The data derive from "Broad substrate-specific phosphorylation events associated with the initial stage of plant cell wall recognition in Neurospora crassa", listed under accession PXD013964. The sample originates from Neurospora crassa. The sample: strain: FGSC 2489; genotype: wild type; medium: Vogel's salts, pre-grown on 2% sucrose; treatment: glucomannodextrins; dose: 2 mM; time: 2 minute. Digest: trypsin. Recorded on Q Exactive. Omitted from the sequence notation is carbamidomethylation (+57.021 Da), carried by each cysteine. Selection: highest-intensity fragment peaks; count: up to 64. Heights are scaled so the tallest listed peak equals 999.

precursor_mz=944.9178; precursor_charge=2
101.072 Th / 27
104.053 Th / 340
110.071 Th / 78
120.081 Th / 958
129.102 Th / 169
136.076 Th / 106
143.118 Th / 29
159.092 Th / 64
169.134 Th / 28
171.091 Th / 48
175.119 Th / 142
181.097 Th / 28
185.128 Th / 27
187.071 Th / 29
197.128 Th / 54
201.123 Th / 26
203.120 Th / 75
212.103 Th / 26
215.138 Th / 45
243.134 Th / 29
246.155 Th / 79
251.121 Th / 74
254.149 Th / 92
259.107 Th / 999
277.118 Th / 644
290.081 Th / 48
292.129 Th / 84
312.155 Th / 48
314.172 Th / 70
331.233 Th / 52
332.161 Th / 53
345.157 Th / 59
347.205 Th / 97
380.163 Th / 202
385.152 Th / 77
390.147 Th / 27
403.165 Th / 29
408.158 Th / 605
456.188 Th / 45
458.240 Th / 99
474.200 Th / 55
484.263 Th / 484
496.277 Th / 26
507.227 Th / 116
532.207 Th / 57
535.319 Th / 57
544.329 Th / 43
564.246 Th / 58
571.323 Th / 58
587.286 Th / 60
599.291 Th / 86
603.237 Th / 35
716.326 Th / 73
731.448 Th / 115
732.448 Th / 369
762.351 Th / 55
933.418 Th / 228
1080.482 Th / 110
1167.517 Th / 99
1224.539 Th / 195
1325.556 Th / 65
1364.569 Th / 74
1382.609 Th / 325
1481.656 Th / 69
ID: [Acetyl]-SFMVGTGSFGNYDHTAR (0.99)
Chemical formula: C82H117N23O27S | Cleavages seen: 14 of 16 | Protein match: ABC transporter CDR4 (NCU05591, Q7S6X2) | Organism: Neurospora crassa | Measured neutral mass: 1887.821 Da | Order not shown by the fragments: S1-F2, G10-N11
Ion assignments:
m/z 104.053: imm M
m/z 110.071: imm H
m/z 120.081: imm F
m/z 136.076: imm Y
m/z 175.119: y1+
m/z 246.155: y2+
m/z 259.107: b2-H2O+
m/z 277.118: b2+
m/z 292.129: GSF internal
m/z 347.205: y3+
m/z 380.163: a3+
m/z 390.147: b3-H2O+
m/z 408.158: b3+
m/z 484.263: y4+
m/z 507.227: b4+
m/z 564.246: b5+
m/z 599.291: y5+
m/z 762.351: y6+
m/z 933.418: y8+
m/z 1080.482: y9+
m/z 1167.517: y10+
m/z 1224.539: y11+
m/z 1382.609: y13+